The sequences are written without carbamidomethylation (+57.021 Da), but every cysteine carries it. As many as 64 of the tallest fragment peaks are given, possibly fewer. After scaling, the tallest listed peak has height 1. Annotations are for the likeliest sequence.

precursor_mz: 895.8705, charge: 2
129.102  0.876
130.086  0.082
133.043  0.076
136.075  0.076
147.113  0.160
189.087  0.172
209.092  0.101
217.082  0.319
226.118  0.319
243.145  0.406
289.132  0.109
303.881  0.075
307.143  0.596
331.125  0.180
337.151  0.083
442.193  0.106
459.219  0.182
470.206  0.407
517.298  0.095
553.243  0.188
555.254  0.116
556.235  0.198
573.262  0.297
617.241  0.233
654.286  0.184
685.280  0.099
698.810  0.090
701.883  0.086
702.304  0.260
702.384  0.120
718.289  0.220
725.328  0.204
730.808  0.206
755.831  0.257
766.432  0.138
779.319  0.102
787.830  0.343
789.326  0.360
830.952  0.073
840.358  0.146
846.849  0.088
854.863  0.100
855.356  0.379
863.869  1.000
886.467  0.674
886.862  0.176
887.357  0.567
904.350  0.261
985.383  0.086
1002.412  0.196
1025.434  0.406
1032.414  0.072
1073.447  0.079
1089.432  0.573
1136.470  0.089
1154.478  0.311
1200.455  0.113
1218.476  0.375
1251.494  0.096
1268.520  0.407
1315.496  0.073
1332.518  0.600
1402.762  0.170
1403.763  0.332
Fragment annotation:
ion	m/z
y1-H2O	129.102
y1-NH3	130.086
imm. C(cam)	133.043
imm. Y	136.075
y1	147.113
a2	189.087
b2	217.082
int NK	243.145
y2-H2O	289.132
y2	307.143
b3	331.125
b4-NH3	442.193
b4	459.219
y3	470.206
y4-CH4SO	553.243
b5-H2O	555.254
b5-NH3	556.235
b5	573.262
y4	617.241
y5-CH4SO	654.286
b6-NH3	685.280
y12-CH4SO(2+)	698.810
b6	702.304
y5	718.289
y6-CH4SO	725.328
y12(2+)	730.808
y13-CH4SO(2+)	755.831
y13-NH3(2+)	779.319
y13(2+)	787.830
y6	789.326
y7-CH4SO	840.358
precursor-CH4SO(2+)	863.869
precursor-H2O(2+)	886.862
precursor-NH3(2+)	887.357
y7	904.350
b9-NH3	985.383
b9	1002.412
y9-CH4SO	1025.434
y8	1032.414
b10	1073.447
y9	1089.432
y10-CH4SO	1154.478
y10-H2O	1200.455
y10	1218.476
y11-CH4SO	1268.520
y11-NH3	1315.496
y11	1332.518
Assignment: SENKNEGQDATM(+15.99)YCK, 0.99
Matched intensity: 81%
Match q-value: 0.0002
Protein match: Neuroplastin (NPTN, Q9Y639)
Location: 246-260
Observed mass: 1789.726 Da
Order not shown by the fragments: S1-E2

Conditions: The analysed material came from Homo sapiens. The sample: material: right atrium biopsy; clinical group: mitral valve regurgitation; fraction: 6. The protease used was trypsin. Fragmentation by HCD; spectra measured on Q Exactive.